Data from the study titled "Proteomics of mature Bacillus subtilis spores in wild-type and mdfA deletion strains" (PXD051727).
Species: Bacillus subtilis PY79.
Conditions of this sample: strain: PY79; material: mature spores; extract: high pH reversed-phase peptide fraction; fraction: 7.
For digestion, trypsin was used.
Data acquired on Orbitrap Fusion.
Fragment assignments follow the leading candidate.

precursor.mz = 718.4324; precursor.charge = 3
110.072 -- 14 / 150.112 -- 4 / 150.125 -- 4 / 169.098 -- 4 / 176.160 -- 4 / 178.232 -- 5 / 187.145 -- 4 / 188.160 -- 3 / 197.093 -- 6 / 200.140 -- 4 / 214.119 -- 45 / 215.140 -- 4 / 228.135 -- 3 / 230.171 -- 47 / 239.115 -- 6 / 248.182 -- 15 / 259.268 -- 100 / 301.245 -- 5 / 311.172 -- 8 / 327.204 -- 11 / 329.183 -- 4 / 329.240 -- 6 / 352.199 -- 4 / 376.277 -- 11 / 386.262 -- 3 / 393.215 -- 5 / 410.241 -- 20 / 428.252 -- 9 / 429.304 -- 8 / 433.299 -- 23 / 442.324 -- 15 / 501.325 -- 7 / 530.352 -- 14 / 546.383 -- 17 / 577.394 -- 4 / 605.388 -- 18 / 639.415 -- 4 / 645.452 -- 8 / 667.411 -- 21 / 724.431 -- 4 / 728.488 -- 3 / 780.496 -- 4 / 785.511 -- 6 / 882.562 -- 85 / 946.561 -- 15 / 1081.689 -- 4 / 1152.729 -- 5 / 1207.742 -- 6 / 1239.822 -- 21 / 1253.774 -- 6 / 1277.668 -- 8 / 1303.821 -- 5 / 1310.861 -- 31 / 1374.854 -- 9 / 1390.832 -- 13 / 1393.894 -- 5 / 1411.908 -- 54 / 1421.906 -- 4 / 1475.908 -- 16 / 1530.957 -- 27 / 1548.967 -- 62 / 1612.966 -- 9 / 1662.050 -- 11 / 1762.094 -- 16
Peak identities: 376.277 = y1, 433.299 = y2, 546.383 = y3, 645.452 = y4, 946.561 = y7, 1303.821 = y8, 1374.854 = y9, 1475.908 = y10, 1612.966 = y11, 214.119 = b2, 327.204 = b3, 428.252 = b4, 1207.742 = b9, 728.488 = y5-CH4SO, 785.511 = y6-CH4SO, 882.562 = y7-CH4SO, 1239.822 = y8-CH4SO, 1310.861 = y9-CH4SO, 1411.908 = y10-CH4SO, 1548.967 = y11-CH4SO, 1662.050 = y12-CH4SO, 197.093 = b2-NH3, 410.241 = b4-H2O, 311.172 = internal NIT-H2O, 329.183 = internal NIT, 352.199 = internal TIH, 530.352 = internal TAK[TMT6plex], 667.411 = internal HTAK[TMT6plex], 110.072 = immonium H, 230.171 = tag ion
Peptide: VNITIHTAK[TMT6plex]PGM[Oxidation]VIGK[TMT6plex] (moderate) or VNITIHTAK[TMT6plex]P[Oxidation]GMVIGK[TMT6plex] (very low)
The doubt is over which residue is modified.
Species: Bacillus subtilis; Observed mass: 2152.275 Da